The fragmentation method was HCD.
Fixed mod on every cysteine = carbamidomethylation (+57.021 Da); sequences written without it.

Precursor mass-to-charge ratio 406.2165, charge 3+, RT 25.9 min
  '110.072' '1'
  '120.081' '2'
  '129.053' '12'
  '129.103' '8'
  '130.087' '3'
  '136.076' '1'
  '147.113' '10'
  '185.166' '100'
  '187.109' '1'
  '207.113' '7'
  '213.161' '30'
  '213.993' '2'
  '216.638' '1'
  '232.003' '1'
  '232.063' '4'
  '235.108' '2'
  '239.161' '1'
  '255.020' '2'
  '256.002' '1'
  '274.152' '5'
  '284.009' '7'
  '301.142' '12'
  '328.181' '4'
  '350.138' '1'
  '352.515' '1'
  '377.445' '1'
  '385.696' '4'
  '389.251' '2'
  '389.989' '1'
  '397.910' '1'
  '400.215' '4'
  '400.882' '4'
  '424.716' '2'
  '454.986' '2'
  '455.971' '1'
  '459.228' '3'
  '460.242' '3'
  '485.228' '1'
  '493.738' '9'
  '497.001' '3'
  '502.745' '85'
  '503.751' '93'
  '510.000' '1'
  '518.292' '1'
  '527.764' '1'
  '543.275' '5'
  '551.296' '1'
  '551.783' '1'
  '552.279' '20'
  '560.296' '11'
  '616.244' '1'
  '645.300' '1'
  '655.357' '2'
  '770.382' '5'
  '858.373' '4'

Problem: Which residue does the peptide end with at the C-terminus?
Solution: Lysine [K].

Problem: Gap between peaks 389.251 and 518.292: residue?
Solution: The gap comes to 129.041. The residue that fits is glutamate (E), residue mass 129.043.

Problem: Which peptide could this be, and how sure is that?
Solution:
* LVSFDHENKK [99%]

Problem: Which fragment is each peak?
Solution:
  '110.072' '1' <imm H>
  '120.081' '2' <imm F>
  '129.053' '12' <unassigned>
  '129.103' '8' <y1-H2O>
  '130.087' '3' <y1-NH3>
  '136.076' '1' <unassigned>
  '147.113' '10' <y1>
  '185.166' '100' <a2>
  '187.109' '1' <internal VS>
  '207.113' '7' <internal SF-CO>
  '213.161' '30' <b2>
  '213.993' '2' <unassigned>
  '216.638' '1' <unassigned>
  '232.003' '1' <unassigned>
  '232.063' '4' <unassigned>
  '235.108' '2' <internal SF>
  '239.161' '1' <unassigned>
  '255.020' '2' <unassigned>
  '256.002' '1' <unassigned>
  '274.152' '5' <unassigned>
  '284.009' '7' <unassigned>
  '301.142' '12' <unassigned>
  '328.181' '4' <y5++>
  '350.138' '1' <internal SFD>
  '352.515' '1' <unassigned>
  '377.445' '1' <unassigned>
  '385.696' '4' <y6++>
  '389.251' '2' <y3>
  '389.989' '1' <unassigned>
  '397.910' '1' <unassigned>
  '400.215' '4' <parent-H2O+++>
  '400.882' '4' <unassigned>
  '424.716' '2' <unassigned>
  '454.986' '2' <unassigned>
  '455.971' '1' <unassigned>
  '459.228' '3' <y7++>
  '460.242' '3' <unassigned>
  '485.228' '1' <unassigned>
  '493.738' '9' <y8-H2O++>
  '497.001' '3' <unassigned>
  '502.745' '85' <y8++>
  '503.751' '93' <unassigned>
  '510.000' '1' <unassigned>
  '518.292' '1' <y4>
  '527.764' '1' <unassigned>
  '543.275' '5' <y9-H2O++>
  '551.296' '1' <unassigned>
  '551.783' '1' <unassigned>
  '552.279' '20' <y9++>
  '560.296' '11' <unassigned>
  '616.244' '1' <unassigned>
  '645.300' '1' <unassigned>
  '655.357' '2' <y5>
  '770.382' '5' <y6>
  '858.373' '4' <unassigned>

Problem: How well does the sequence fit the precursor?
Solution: Calculated m/z 406.2155 implies an error of +2.4 ppm.